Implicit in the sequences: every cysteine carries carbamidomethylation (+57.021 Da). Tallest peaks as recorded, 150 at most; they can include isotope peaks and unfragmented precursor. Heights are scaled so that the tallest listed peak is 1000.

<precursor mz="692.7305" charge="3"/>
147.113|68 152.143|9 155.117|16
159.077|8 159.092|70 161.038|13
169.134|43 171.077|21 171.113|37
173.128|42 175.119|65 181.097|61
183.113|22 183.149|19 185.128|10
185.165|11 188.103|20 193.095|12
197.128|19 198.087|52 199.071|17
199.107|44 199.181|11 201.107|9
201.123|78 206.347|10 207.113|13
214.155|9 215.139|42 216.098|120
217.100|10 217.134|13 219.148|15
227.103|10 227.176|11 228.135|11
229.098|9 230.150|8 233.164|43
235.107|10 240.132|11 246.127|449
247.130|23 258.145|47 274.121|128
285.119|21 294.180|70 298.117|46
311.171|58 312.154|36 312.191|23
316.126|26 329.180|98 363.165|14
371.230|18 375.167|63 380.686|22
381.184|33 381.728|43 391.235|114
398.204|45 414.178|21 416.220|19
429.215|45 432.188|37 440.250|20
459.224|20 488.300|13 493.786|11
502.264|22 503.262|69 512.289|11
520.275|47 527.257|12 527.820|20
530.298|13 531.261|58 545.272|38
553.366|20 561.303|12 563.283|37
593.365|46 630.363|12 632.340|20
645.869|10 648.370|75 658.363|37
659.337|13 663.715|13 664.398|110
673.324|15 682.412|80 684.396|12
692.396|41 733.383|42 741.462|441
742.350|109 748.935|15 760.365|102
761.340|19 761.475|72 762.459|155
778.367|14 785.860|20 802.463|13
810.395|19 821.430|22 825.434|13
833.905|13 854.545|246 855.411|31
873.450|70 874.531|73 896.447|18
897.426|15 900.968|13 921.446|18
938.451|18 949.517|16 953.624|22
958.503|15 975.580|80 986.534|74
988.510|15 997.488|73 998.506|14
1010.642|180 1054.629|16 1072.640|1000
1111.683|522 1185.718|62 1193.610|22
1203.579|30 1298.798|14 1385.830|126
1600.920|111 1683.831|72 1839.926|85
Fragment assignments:
y9	1072.640
y12	1385.830
b2	216.098
y3	391.235
y14	1600.920
b7-H2O	760.365
b3	329.180
y8	975.580
int(PTILKE)	682.412
y5	648.370
b9-H2O	986.534
y7	874.531
y2	294.180
b8-H2O	873.450
y1	147.113
y10	1185.718
b3-H2O	311.171
b2-H2O	198.087
y4	520.275
y10++	593.365
b5-H2O	545.272
b5	563.283
b3-NH3	312.154
int(LPT)	312.191
y4-H2O	502.264
b4-NH3	459.224
y9-H2O++	527.820
a2	188.103
int(PTILK)	553.366
b7-NH3	761.340
int(LKE)	371.230
b2-NH3	199.071
y9-H2O	1054.629
b6-H2O	673.324
y13-NH3++	748.935
b7	778.367
int(FSQ)	363.165
y11	1298.798
y8++	488.300
y5-H2O	630.363
b2 isotope	217.100
Peptide candidates: {"QSLFSQSLLPTILKEPFK": "99%"}
PTMs: none; Formula: C98H158N22O27; Monoisotopic mass: 2075.1667 Da; Bond coverage: 15 of 17; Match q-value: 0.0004; Protein match: Protoporphyrinogen oxidase (NEMVEDRAFT_v1g207217, A7S5R2); Location: 126-143; Precursor neutral mass: 2075.170 Da

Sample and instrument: The specimen is from Nematostella vectensis. Proteolytic enzyme: trypsin. Instrument = Q Exactive. Processing: isotope clusters collapsed and converted to charge 1; other peaks left as measured.